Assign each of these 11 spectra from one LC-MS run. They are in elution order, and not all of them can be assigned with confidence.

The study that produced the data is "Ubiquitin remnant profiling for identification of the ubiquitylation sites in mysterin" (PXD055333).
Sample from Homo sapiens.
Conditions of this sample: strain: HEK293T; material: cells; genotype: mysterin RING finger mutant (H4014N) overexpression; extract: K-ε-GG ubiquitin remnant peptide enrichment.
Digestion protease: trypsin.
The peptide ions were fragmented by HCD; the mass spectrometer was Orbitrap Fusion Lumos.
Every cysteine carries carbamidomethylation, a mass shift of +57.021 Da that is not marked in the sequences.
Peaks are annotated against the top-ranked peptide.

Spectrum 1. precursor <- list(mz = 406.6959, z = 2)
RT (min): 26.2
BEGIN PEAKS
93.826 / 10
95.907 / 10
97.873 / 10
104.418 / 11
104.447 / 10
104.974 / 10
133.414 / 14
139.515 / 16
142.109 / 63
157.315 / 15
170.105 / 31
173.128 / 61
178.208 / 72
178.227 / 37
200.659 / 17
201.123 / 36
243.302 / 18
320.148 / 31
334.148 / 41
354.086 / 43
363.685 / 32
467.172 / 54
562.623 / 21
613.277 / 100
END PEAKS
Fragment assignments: no assignments
Putative IDs: not identified

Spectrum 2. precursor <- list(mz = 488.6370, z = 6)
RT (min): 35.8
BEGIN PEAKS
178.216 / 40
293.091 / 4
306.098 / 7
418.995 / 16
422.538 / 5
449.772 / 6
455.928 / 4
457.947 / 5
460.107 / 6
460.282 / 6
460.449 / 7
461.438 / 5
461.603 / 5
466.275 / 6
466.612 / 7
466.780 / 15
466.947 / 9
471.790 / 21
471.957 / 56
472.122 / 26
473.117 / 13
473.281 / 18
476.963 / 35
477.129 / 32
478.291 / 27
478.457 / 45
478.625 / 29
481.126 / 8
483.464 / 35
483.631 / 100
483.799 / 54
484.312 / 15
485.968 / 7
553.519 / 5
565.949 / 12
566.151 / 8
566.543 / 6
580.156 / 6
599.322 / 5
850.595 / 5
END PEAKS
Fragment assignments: no assignments
Putative IDs: no peptide assigned

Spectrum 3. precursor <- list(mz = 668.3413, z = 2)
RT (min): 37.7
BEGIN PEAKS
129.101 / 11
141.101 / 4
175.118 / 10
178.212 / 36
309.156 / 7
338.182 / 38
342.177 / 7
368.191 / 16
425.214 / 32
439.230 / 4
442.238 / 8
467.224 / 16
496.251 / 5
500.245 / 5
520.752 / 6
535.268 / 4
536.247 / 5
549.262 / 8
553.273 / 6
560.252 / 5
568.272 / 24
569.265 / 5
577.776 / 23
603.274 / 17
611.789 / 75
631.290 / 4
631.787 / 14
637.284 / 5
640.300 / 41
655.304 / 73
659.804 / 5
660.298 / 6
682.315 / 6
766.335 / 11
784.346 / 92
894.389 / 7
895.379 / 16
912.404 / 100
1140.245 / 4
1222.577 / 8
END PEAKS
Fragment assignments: no assignments
Putative IDs: no peptide assigned

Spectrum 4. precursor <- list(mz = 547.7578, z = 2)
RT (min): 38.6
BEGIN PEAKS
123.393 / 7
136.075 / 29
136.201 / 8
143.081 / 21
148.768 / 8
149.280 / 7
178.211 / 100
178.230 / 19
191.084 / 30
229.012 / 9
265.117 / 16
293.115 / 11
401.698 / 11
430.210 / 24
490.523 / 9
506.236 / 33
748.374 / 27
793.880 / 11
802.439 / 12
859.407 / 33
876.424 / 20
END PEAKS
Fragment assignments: no assignments
Putative IDs: no peptide assigned

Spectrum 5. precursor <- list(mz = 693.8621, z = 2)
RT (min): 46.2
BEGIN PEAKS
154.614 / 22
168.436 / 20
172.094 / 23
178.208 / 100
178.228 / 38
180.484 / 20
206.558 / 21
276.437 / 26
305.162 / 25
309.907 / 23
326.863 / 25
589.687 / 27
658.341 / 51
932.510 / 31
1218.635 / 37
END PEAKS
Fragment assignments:
  932.510 y6
  1218.635 y9
  658.341 y10^2
Putative IDs: {"APNTAELK[GG]ICR": "favoured"}

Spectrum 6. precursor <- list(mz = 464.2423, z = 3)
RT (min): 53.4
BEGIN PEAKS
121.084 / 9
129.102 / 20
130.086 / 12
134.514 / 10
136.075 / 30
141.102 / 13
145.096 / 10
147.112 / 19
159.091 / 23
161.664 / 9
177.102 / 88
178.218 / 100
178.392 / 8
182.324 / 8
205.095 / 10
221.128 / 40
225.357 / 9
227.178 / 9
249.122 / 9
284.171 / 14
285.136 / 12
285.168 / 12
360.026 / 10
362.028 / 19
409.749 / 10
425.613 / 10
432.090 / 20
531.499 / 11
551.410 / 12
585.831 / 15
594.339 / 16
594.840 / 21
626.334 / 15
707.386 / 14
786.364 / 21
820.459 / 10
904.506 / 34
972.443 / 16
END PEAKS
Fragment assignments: no assignments
Putative IDs: none found

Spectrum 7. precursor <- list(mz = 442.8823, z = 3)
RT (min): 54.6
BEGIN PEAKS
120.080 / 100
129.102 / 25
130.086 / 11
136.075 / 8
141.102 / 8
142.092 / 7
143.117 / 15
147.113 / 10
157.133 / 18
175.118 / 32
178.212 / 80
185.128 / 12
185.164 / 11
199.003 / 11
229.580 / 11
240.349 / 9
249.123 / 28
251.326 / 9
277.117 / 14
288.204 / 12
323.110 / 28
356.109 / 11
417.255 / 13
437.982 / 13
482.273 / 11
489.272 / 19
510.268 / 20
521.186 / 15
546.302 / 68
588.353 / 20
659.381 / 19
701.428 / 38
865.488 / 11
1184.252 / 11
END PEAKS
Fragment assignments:
  175.118 y1
  417.255 y2
  546.302 y3
  659.381 y4
  277.117 b2
  521.186 b4
  249.123 a2
  120.080 Imm-F
Putative IDs: {"FEEDFIEK[GG]R": "probable"}
Modifications: a diglycine remnant of ubiquitin on K8
Calculated mass: 1325.6252 Da
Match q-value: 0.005

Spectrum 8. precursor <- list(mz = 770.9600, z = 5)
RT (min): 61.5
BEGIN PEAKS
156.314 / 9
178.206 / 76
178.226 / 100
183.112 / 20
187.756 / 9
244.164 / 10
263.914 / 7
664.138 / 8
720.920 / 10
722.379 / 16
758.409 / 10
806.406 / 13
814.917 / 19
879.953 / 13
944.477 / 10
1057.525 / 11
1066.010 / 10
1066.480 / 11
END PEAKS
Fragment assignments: no assignments
Putative IDs: not identified

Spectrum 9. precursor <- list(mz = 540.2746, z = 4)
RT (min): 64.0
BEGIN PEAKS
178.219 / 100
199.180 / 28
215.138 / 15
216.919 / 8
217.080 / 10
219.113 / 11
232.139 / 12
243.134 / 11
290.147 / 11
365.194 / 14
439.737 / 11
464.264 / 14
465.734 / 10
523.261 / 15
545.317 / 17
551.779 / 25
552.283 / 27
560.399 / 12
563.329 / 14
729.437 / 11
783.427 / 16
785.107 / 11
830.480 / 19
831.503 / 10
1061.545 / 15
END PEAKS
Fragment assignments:
  290.147 y2
  551.779 y9^2
  365.194 b3
  464.264 b4
  563.329 b5
  545.317 b5-H2O
  552.283 y9^2 13C
Putative IDs: {"NLHVVFTMNPSSEGLK[GG]DR": "probable"}
Modifications: a diglycine remnant of ubiquitin on K16
Calculated mass: 2157.0637 Da
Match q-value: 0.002

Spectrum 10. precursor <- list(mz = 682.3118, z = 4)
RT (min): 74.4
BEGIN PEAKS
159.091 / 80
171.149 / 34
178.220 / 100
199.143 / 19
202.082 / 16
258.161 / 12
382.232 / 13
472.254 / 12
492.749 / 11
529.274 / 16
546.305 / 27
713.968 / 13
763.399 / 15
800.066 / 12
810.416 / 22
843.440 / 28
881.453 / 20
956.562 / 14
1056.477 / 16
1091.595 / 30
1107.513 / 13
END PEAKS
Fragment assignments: no assignments
Putative IDs: unassigned

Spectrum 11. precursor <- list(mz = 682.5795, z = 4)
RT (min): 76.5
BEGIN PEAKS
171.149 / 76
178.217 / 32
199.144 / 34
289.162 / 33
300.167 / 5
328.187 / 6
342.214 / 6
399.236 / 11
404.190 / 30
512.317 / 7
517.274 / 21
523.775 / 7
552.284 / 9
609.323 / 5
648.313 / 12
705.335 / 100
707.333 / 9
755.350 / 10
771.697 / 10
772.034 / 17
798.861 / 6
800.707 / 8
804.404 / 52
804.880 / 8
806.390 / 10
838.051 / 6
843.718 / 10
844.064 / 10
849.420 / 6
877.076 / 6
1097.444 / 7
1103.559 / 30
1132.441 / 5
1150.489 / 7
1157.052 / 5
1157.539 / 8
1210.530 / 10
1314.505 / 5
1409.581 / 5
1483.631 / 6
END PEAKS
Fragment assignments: no assignments
Putative IDs: unassigned